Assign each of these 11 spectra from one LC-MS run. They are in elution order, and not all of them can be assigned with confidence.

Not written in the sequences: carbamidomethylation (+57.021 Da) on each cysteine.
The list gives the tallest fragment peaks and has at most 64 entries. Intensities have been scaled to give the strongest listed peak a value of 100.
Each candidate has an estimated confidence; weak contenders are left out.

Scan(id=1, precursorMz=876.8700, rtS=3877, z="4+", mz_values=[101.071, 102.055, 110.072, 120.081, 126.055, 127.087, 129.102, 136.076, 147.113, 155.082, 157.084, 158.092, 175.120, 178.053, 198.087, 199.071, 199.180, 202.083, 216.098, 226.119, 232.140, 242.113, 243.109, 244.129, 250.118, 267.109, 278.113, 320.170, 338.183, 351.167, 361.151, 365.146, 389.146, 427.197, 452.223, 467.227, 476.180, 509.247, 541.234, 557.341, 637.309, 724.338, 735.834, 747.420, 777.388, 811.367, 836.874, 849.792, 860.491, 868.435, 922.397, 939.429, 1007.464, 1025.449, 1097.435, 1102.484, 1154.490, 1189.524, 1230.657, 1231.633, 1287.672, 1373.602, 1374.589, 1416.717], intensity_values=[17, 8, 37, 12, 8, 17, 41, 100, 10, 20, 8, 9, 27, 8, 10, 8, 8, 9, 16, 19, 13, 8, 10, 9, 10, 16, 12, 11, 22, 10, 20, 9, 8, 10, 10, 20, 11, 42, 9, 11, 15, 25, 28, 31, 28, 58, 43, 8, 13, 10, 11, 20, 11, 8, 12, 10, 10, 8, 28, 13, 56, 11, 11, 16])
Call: QGGYSQSNYN(deam)SPGSGQNYSGPPSSYQSSQGGYGR
Match confidence: 20%
Runners-up: QGGYSQSN(deam)YNSPGSGQNYSGPPSSYQSSQGGYGR (20%); QGGYSQSNYNSPGSGQN(deam)YSGPPSSYQSSQGGYGR (20%); QGGYSQ(deam)SNYNSPGSGQNYSGPPSSYQSSQGGYGR (10%)
Positional isomers that this scan does not fully resolve.
Ions assigned, taking the likeliest candidate: 101.071 is a1, 136.076 is imm Y, 158.092 is a2, 175.120 is y1, 202.083 is int GSG, 232.140 is y2, 242.113 is int SPG, 243.109 is b3, 278.113 is int GGY, 365.146 is int SNY, 389.146 is b4-NH3, 427.197 is int PGSGQ, 452.223 is y4, 476.180 is b5-NH3, 509.247 is y5, 541.234 is int PGSGQN, 637.309 is y6, 724.338 is y7, 735.834 is y14 2+, 811.367 is y8, 922.397 is y9-NH3, 939.429 is y9, 1102.484 is y10, 1189.524 is y11, 1373.602 is y13

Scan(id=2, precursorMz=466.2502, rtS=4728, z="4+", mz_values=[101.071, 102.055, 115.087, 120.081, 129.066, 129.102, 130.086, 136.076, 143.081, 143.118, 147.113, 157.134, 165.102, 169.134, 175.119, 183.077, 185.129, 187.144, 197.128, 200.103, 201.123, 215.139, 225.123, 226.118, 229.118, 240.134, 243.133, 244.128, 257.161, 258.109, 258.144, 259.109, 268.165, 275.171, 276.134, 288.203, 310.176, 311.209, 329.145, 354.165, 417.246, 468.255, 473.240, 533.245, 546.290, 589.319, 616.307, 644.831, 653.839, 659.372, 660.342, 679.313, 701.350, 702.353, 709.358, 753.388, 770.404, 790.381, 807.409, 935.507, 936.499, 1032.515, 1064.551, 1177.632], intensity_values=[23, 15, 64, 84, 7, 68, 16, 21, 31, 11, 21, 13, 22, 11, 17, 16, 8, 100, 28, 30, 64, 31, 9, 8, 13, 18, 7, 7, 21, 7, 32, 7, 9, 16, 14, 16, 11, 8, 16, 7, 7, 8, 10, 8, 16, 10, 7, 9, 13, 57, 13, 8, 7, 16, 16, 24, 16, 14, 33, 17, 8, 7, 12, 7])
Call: AATLAQELEKFNRDQK
Match confidence: 99%
Runners-up: n/a
Theoretical neutral mass: 1860.9694 Da
Share of listed intensity explained: 48%
Source protein: Structural maintenance of chromosomes protein 1A (SMC1A, Q14683)
Location: 386-401
Ions assigned: 101.071 is imm Q, 102.055 is imm E, 115.087 is a2, 120.081 is imm F, 129.102 is y1-H2O, 130.086 is y1-NH3, 143.081 is b2, 147.113 is y1, 226.118 is b3-H2O, 244.128 is b3, 257.161 is y2-H2O, 258.144 is y2-NH3, 275.171 is y2, 329.145 is int AQE, 468.255 is y7 2+, 533.245 is int FNRD, 589.319 is y9 2+, 644.831 is y10-H2O 2+, 653.839 is y10 2+, 660.342 is y5, 709.358 is y11-NH3 2+, 753.388 is y12 2+, 790.381 is y6-NH3, 807.409 is y6, 935.507 is y7, 1064.551 is y8, 1177.632 is y9

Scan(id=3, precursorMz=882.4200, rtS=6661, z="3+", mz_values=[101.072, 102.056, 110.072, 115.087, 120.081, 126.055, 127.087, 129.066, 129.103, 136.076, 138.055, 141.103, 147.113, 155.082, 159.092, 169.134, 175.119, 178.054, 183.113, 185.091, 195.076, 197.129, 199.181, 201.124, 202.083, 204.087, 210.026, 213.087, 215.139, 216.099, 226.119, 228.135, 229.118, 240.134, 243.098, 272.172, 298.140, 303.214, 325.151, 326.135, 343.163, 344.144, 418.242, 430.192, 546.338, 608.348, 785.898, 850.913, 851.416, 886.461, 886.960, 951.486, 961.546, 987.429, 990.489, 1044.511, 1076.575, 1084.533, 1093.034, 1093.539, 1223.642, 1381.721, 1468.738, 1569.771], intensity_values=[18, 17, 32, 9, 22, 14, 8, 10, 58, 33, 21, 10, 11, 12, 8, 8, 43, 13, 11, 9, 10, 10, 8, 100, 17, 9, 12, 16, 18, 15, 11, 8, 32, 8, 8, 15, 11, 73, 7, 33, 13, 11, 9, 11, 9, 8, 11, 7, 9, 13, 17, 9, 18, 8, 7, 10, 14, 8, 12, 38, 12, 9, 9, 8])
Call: DLNSQADSLMTSSAFDTSQVKDKR at M+1
Match confidence: 75%
Runners-up: DLNSQ(deam)ADSLMTSSAFDTSQVKDKR (10%)
The 1 Da shift has two readings: isotope or deamidation.
Source protein: Spectrin alpha chain, non-erythrocytic 1 (SPTAN1, Q13813)
Location: 1716-1739
Ions assigned, taking the likeliest candidate: 101.072 is imm Q, 120.081 is imm F, 175.119 is y1, 201.124 is a2, 202.083 is int NS, 216.099 is int SQ, 228.135 is int LN, 229.118 is b2, 303.214 is y2, 325.151 is b3-H2O, 326.135 is b3-NH3, 343.163 is b3, 418.242 is y3, 430.192 is b4, 546.338 is y4, 850.913 is y15 2+, 851.416 is y15 2+ isotope, 961.546 is y8, 1076.575 is y9, 1223.642 is y10, 1381.721 is y12, 1468.738 is y13, 1569.771 is y14

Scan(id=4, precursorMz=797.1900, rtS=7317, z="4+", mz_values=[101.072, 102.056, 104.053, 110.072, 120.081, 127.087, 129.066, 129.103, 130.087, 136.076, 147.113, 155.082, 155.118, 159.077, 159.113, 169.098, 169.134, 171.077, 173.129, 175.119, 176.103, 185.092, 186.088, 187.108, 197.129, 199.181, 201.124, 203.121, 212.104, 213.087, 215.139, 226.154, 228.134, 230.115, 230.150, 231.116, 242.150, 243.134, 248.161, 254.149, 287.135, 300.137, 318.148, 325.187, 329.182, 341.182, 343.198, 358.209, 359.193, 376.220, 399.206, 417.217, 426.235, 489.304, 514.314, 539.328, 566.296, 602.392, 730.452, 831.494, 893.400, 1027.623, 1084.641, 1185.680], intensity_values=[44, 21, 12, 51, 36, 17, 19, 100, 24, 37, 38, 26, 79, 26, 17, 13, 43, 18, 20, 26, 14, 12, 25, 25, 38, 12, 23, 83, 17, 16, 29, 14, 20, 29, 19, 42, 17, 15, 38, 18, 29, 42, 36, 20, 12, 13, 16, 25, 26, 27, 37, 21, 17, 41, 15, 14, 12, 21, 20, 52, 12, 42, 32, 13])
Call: VMSVVQTKPVQTSAVTGQASTGPVTQIIQTK at M+1
Match confidence: 90%
Runners-up: n/a
Theoretical neutral mass: 3183.7173 Da
Share of listed intensity explained: 75%
Source protein: Host cell factor 1 (HCFC1, P51610)
Location: 683-713
Ions assigned: 101.072 is imm Q, 104.053 is imm M, 127.087 is int GP-CO, 129.103 is y1-H2O, 130.087 is y1-NH3, 147.113 is y1, 155.082 is int GP, 159.077 is int SA, 159.113 is int SV-CO, 169.098 is int SV-H2O, 169.134 is int PV-CO, 173.129 is int VT-CO, 186.088 is int GQ, 187.108 is int SV, 197.129 is int PV, 201.124 is int VT, 203.121 is a2, 212.104 is int QT-H2O, 226.154 is int KP, 228.134 is int VQ, 230.115 is int QT, 230.150 is y2-H2O, 231.116 is b2, 242.150 is int QI, 248.161 is y2, 254.149 is int GPV, 287.135 is int TGQ, 300.137 is b3-H2O, 318.148 is b3, 325.187 is int PVQ, 329.182 is int VQT, 343.198 is int TQI, 358.209 is y3-H2O, 359.193 is y3-NH3, 376.220 is y3, 399.206 is b4-H2O, 417.217 is b4, 426.235 is int PVQT, 489.304 is y4, 514.314 is y9 2+, 602.392 is y5, 730.452 is y6, 831.494 is y7, 1027.623 is y9, 1084.641 is y10, 1185.680 is y11

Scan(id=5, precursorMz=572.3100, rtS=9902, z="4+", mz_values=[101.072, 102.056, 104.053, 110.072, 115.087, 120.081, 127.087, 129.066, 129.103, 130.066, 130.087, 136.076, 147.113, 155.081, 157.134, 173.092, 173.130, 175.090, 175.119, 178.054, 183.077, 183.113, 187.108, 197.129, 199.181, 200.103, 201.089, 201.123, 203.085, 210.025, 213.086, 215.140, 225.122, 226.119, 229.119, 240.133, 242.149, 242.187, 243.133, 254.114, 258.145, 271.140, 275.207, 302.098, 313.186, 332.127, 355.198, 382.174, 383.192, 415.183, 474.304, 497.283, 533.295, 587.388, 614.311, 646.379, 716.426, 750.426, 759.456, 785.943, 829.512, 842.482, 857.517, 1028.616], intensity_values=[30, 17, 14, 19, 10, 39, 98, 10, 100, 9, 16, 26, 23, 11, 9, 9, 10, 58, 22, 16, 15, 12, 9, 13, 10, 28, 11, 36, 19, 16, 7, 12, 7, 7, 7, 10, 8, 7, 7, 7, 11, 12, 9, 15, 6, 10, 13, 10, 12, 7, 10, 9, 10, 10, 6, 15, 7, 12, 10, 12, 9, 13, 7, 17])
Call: AMEAAQLADDLKAQLELAQKK at M+1
Match confidence: 90%
Runners-up: n/a
Theoretical neutral mass: 2284.2097 Da
Share of listed intensity explained: 41%
Source protein: E3 ubiquitin-protein ligase BRE1A (RNF20, Q5VTR2)
Location: 837-857
Ions assigned: 101.072 is imm Q, 102.056 is imm E, 104.053 is imm M, 129.103 is y1-H2O, 130.087 is y1-NH3, 147.113 is y1, 175.090 is a2, 203.085 is b2, 271.140 is int AAQ, 275.207 is y2, 302.098 is int ADD, 313.186 is int AQL, 332.127 is b3, 415.183 is int LADD, 474.304 is y4, 587.388 is y5, 716.426 is y6, 750.426 is y13 2+, 785.943 is y14 2+, 829.512 is y7, 842.482 is y15 2+, 1028.616 is y9

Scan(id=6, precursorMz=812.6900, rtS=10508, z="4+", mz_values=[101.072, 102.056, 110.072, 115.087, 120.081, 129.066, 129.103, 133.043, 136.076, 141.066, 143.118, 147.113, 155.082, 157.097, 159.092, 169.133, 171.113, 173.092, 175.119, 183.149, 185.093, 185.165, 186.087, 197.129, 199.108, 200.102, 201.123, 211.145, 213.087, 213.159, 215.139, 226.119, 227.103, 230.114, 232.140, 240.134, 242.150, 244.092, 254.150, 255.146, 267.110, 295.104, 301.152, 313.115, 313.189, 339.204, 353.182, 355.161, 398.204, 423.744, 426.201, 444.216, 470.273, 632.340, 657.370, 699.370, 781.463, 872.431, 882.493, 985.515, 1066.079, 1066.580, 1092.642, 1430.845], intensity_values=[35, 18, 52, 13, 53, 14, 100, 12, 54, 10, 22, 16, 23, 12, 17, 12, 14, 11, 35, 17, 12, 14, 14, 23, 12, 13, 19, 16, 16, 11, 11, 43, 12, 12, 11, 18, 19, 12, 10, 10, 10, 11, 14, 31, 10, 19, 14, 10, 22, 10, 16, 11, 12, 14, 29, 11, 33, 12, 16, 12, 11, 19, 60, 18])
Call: QGSGLFSNVLISGHGPGAHPQLPLTPLTPTPR at M+1
Match confidence: 90%
Runners-up: n/a
Theoretical neutral mass: 3245.7309 Da
Share of listed intensity explained: 41%
Source protein: Transcriptional-regulating factor 1 (TRERF1, Q96PN7)
Location: 719-750
Ions assigned: 101.072 is a1, 110.072 is imm H, 120.081 is imm F, 175.119 is y1, 186.087 is b2, 226.119 is int PGA, 255.146 is y2-NH3, 301.152 is int SNV, 313.115 is b4-NH3, 339.204 is int PQL, 426.201 is b5-NH3, 470.273 is y4, 699.370 is b14 2+, 781.463 is y7, 872.431 is b9-H2O, 882.493 is y8, 985.515 is b10-H2O, 1066.079 is y21 2+, 1066.580 is y21 2+ isotope, 1092.642 is y10, 1430.845 is y13

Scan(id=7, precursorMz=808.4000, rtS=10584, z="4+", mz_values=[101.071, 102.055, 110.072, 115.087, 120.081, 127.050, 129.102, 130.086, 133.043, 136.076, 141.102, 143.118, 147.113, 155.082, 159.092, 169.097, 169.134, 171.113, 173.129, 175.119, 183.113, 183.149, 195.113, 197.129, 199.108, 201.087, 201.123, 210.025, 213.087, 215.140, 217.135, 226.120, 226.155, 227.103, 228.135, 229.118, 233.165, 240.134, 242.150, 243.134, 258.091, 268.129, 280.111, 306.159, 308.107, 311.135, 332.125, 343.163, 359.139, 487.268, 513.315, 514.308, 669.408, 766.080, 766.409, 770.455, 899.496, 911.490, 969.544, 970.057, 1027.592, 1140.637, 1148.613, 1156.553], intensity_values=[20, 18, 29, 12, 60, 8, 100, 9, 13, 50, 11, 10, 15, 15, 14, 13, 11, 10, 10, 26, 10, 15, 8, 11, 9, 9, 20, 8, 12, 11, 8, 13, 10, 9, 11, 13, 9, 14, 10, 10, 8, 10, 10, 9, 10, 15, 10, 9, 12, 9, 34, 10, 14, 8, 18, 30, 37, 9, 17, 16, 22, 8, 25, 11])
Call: GDLNDCFIPCTPKGCLELIKETGVPIAGR
Match confidence: 90%
Runners-up: n/a
Theoretical neutral mass: 3229.5934 Da
Share of listed intensity explained: 35%
Source protein: C-1-tetrahydrofolate synthase, cytoplasmic (MTHFD1, P11586)
Location: 138-166
Ions assigned: 102.055 is imm E, 120.081 is imm F, 133.043 is imm C(cam), 175.119 is y1, 242.150 is int IAG, 268.129 is b3-H2O, 343.163 is int DLN, 359.139 is int PCT, 513.315 is y5, 669.408 is y7, 766.080 is y21 3+, 766.409 is y21 3+ isotope, 770.455 is y8, 899.496 is y9, 969.544 is y18 2+, 1027.592 is y10, 1148.613 is y21 2+

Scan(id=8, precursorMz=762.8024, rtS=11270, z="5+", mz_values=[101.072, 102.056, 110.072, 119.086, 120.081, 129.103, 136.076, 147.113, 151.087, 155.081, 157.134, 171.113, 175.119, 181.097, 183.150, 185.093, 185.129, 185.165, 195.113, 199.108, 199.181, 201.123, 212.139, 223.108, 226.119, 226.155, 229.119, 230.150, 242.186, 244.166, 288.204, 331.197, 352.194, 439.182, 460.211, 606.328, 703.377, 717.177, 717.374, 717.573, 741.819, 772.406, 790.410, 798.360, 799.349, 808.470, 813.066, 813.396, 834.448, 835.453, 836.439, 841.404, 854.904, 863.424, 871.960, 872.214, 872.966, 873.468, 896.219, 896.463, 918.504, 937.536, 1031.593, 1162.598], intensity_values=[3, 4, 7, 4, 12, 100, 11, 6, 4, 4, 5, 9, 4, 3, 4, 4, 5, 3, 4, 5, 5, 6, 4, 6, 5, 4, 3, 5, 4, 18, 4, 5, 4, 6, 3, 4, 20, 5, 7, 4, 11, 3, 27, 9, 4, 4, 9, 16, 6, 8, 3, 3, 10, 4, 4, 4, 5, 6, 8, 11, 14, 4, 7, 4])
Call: KTPPEDCEGPFRPAEILKEGSVLDILKSPGFASPK
Match confidence: 90%
Runners-up: n/a
Theoretical neutral mass: 3808.9710 Da
Share of listed intensity explained: 48%
Source protein: Nuclear pore complex protein Nup153 (NUP153, P49790)
Location: 587-621
Ions assigned: 102.056 is imm E, 120.081 is imm F, 129.103 is y1-H2O, 147.113 is y1, 212.139 is b2-H2O, 226.155 is y2-H2O, 230.150 is b2, 244.166 is y2, 331.197 is y3, 352.194 is y7 2+, 439.182 is int PPED, 606.328 is y6, 703.377 is y7, 772.406 is y8-H2O, 790.410 is y8, 918.504 is y9, 1031.593 is y10

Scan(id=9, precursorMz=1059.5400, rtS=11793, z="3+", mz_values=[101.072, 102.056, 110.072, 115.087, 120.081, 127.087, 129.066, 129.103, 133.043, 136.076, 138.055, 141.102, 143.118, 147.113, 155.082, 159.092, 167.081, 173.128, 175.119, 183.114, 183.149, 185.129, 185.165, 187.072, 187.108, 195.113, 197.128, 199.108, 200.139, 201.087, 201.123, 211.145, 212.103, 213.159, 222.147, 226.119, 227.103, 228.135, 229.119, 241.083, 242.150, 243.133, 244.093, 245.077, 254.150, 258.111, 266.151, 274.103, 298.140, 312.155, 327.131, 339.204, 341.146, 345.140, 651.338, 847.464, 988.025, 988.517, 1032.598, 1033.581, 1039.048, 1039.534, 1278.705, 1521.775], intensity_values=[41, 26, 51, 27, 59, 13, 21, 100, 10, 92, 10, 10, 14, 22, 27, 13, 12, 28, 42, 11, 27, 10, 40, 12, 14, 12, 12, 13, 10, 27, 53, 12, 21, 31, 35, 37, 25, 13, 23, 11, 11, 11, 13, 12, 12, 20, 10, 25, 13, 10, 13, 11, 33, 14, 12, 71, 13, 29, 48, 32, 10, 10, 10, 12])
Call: IVSGEAESVEVTPEN(deam)LQDFVGKPVFTVER
Match confidence: 55%
Runners-up: IVSGEAESVEVTPENLQ(deam)DFVGKPVFTVER (30%)
Positional isomers that this scan does not fully resolve.
Source protein: Lon protease homolog, mitochondrial (LONP1, P36776)
Location: 727-755
Ions assigned, taking the likeliest candidate: 101.072 is imm Q, 102.056 is imm E, 120.081 is imm F, 175.119 is y1, 185.165 is a2, 213.159 is b2, 274.103 is int SGE, 339.204 is b4-H2O, 345.140 is int SGEA, 651.338 is y5, 847.464 is y7, 988.517 is y17 2+, 1032.598 is y9, 1039.048 is y18 2+, 1278.705 is y11

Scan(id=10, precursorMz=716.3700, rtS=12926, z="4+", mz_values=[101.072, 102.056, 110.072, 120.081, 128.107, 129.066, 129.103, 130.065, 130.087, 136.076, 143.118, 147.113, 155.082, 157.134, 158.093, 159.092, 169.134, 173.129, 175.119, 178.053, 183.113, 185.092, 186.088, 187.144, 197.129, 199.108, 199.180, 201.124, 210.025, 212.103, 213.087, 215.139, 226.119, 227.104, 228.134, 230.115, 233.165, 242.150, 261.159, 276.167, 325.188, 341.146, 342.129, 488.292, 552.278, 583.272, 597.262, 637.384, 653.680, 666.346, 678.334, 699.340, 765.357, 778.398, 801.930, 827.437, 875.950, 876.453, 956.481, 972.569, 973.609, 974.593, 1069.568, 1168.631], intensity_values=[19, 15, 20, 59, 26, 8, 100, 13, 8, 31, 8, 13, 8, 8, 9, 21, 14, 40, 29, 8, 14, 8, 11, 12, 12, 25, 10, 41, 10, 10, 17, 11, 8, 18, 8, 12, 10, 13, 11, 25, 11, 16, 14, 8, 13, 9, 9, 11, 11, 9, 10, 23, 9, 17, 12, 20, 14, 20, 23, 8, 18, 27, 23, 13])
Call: VTPENAGQWKPDELQVLEKFFETR at M+1
Match confidence: 90%
Runners-up: n/a
Theoretical neutral mass: 2860.4396 Da
Share of listed intensity explained: 43%
Source protein: Mediator of RNA polymerase II transcription subunit 14 (MED14, O60244)
Location: 1265-1288
Ions assigned: 101.072 is imm Q, 102.056 is imm E, 120.081 is imm F, 158.093 is y1-NH3, 159.092 is imm W, 173.129 is a2, 175.119 is y1, 183.113 is b2-H2O, 201.124 is b2, 276.167 is y2, 341.146 is int PEN, 342.129 is int PDE, 552.278 is y4, 583.272 is int PDELQ, 597.262 is int PENAGQ, 699.340 is y5, 827.437 is y6, 875.950 is y14 2+, 876.453 is y14 2+ isotope, 956.481 is y7, 1069.568 is y8, 1168.631 is y9

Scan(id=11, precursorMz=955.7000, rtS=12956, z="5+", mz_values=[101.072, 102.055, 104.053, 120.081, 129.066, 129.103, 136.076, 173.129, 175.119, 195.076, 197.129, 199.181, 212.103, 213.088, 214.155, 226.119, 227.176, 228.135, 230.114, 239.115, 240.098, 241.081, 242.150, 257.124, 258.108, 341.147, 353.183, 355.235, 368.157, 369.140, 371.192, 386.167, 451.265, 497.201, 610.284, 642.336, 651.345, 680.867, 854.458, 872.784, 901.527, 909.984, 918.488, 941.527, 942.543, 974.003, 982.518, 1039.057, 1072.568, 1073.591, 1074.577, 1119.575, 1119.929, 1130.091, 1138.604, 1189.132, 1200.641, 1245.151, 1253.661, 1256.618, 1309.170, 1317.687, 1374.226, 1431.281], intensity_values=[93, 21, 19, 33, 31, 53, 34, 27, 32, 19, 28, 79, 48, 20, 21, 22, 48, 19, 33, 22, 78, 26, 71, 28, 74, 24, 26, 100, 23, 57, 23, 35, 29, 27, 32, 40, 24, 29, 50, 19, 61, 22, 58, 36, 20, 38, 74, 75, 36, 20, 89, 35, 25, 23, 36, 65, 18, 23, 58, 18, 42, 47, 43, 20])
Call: LLQLKSEEMQTVQQEQLLQETQALQQSFLSEKDSLLQRER at M+1
Match confidence: 75%
Runners-up: LLQLKSEEMQTVQ(deam)QEQLLQETQALQQSFLSEKDSLLQRER (5%); LLQLKSEEMQTVQQ(deam)EQLLQETQALQQSFLSEKDSLLQRER (5%)
Source protein: Plectin (PLEC, Q15149)
Location: 2605-2644
Ions assigned, taking the likeliest candidate: 101.072 is imm Q, 102.055 is imm E, 104.053 is imm M, 120.081 is imm F, 175.119 is y1, 199.181 is a2, 212.103 is int QT-H2O, 214.155 is int LQ-CO, 227.176 is b2, 228.135 is int VQ, 230.114 is int QT, 240.098 is int QE-H2O, 242.150 is int LQ, 257.124 is int QQ, 258.108 is int QE, 353.183 is int EQL-H2O, 355.235 is b3, 368.157 is int QQE-H2O, 371.192 is int EQL, 386.167 is int QQE, 451.265 is y7 2+, 642.336 is b11-H2O 2+, 651.345 is b11 2+, 680.867 is y11 2+, 854.458 is y14 2+, 901.527 is y7, 909.984 is y15-NH3 2+, 918.488 is y15 2+, 941.527 is b8, 974.003 is y16-NH3 2+, 982.518 is y16 2+, 1039.057 is y17 2+, 1072.568 is b9, 1074.577 is y18 2+, 1130.091 is y19-NH3 2+, 1138.604 is y19 2+, 1189.132 is y20 2+, 1200.641 is b10, 1245.151 is y21-NH3 2+, 1253.661 is y21 2+, 1309.170 is y22-NH3 2+, 1317.687 is y22 2+, 1374.226 is y23 2+

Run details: The sample derives from Homo sapiens. The sample: material: peripheral blood mononuclear cells; treatment: inflammatory stimulation plus dexamethasone; extract: nuclear proteins; method: Q Exactive LC-MS/MS. Protease: trypsin. Ion dissociation was performed by HCD.